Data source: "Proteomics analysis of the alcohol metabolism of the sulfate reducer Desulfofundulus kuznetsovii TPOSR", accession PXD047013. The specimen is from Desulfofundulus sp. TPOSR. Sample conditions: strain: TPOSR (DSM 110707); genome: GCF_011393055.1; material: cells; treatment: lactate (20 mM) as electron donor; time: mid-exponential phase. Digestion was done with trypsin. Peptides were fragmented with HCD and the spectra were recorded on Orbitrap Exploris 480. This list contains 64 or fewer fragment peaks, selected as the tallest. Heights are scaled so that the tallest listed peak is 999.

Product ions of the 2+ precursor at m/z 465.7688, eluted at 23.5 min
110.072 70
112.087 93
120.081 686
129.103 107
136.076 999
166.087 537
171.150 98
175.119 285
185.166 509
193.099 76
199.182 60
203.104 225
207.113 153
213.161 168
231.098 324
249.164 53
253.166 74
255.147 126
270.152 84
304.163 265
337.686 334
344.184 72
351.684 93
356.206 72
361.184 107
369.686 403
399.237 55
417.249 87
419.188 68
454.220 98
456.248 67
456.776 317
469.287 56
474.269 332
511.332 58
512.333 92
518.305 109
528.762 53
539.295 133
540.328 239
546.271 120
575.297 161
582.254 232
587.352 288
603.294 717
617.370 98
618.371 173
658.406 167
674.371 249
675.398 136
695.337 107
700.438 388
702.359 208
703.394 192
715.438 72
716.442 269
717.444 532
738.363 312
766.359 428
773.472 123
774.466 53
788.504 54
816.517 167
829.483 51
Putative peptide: TELLIGER
Confidence: 99%
Modifications: none
Monoisotopic mass: 929.5182 Da
Explained intensity: 19%
Neutral mass: 929.523 Da
Residues the ladder does not order: none
Marked peaks:
110.072 70 ?
112.087 93 immonium R-NH3
120.081 686 ?
129.103 107 ?
136.076 999 ?
166.087 537 ?
171.150 98 ?
175.119 285 y1
185.166 509 ?
193.099 76 ?
199.182 60 ?
203.104 225 a2
207.113 153 ?
213.161 168 ?
231.098 324 b2
249.164 53 ?
253.166 74 ?
255.147 126 ?
270.152 84 ?
304.163 265 y2
337.686 334 ?
344.184 72 b3
351.684 93 ?
356.206 72 ?
361.184 107 y3
369.686 403 ?
399.237 55 ?
417.249 87 ?
419.188 68 ?
454.220 98 ?
456.248 67 ?
456.776 317 ?
469.287 56 ?
474.269 332 y4
511.332 58 ?
512.333 92 ?
518.305 109 ?
528.762 53 ?
539.295 133 ?
540.328 239 ?
546.271 120 ?
575.297 161 ?
582.254 232 ?
587.352 288 y5
603.294 717 ?
617.370 98 ?
618.371 173 ?
658.406 167 ?
674.371 249 ?
675.398 136 ?
695.337 107 ?
700.438 388 y6
702.359 208 ?
703.394 192 ?
715.438 72 ?
716.442 269 ?
717.444 532 ?
738.363 312 ?
766.359 428 ?
773.472 123 ?
774.466 53 ?
788.504 54 ?
816.517 167 ?
829.483 51 y7
Looks chimeric with: RQALAYIYDER (3+), giving 356.206 (b3), 419.188 (y3), 469.287 (b4), 540.328 (b5), 582.254 (y4), 695.337 (y5), 703.394 (b6)